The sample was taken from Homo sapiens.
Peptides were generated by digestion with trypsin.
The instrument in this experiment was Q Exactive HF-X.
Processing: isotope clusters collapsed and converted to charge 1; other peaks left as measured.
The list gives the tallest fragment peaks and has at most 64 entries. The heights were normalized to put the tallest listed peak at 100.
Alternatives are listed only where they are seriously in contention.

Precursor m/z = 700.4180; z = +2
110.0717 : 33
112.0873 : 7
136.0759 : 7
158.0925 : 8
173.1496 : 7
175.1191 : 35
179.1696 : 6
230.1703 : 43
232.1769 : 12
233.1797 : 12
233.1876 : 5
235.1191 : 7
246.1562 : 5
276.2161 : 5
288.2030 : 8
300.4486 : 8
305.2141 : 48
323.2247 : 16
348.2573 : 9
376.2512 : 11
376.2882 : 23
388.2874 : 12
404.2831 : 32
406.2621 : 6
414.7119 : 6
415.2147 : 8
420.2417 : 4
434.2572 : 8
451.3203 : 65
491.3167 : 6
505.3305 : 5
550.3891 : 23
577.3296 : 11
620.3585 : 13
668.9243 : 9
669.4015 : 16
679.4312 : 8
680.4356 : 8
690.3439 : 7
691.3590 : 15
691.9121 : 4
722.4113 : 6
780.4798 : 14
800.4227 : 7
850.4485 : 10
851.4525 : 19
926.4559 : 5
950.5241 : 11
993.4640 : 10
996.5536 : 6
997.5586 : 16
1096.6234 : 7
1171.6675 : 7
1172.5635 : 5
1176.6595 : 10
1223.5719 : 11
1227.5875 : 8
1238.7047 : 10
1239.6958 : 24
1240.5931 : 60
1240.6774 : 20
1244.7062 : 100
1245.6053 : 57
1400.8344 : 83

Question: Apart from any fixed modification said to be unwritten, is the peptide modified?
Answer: Yes, a TMTpro tag on the N-terminus and a TMTpro tag on K7.

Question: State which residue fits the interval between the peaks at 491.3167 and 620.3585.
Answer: The two peaks differ by 129.0418; this matches glutamate (E), residue mass 129.0426.

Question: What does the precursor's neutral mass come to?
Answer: 1398.821 Da, found by subtracting 1.00728 from the m/z and multiplying the difference by 2.

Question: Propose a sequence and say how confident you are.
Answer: [TMTpro]-VSETEVK[TMTpro]
Estimated probability: 0.99

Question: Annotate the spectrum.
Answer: y(1) at 451.32, y(2) at 550.39, y(3) at 679.43, y(4) at 780.48, y(6) at 996.55, b(1) at 404.28, b(2) at 491.32, b(3) at 620.36, b(5) at 850.45, a(1) at 376.29, precursor-NH3(2+) at 691.91, tag ion at 305.21

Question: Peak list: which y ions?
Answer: y1, y2, y3, y4 and y6.

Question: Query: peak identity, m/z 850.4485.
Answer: At m/z 850.4485: b(5), corresponding to the first 5 residues (VSETE), charge 1+.

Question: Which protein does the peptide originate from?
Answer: Microtubule-associated protein 2 (MAP2, P11137), residues 1105 to 1111.